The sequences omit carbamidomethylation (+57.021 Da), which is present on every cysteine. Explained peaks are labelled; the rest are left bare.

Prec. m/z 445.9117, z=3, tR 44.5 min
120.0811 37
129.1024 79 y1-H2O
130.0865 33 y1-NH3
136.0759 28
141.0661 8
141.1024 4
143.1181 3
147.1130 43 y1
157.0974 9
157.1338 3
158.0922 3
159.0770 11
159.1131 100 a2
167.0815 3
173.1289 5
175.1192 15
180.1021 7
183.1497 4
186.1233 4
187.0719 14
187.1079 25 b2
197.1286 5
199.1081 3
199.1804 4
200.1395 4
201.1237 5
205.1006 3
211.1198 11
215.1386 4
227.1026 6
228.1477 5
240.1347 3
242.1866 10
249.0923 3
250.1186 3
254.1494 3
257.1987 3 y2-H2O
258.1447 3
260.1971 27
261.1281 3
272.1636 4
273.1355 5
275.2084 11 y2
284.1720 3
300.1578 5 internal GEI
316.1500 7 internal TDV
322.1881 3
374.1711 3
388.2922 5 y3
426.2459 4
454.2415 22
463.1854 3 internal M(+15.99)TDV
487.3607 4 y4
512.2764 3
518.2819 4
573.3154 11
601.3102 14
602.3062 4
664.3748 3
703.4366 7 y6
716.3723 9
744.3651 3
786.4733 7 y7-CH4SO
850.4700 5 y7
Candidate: SVGEIM(+15.99)TDVLKK
Reliability: 0.99
Modified residues: oxidation on M6; Error: +1.3 ppm; Protein match: DNA-directed RNA polymerase subunit beta (rpoB, Q73JJ7); Position in protein: 413-424; Protein's organism: Treponema denticola; Observed mass: 1334.713 Da; Residues whose order the peaks leave open: S1-V2, G3-I5, T7-D8

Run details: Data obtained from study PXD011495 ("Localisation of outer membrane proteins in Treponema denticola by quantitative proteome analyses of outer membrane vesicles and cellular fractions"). The sample was obtained from Treponema denticola ATCC 35405. Sample details: strain: ATCC 35405. The digesting enzyme was trypsin. Instrument and fragmentation method: Q Exactive, HCD.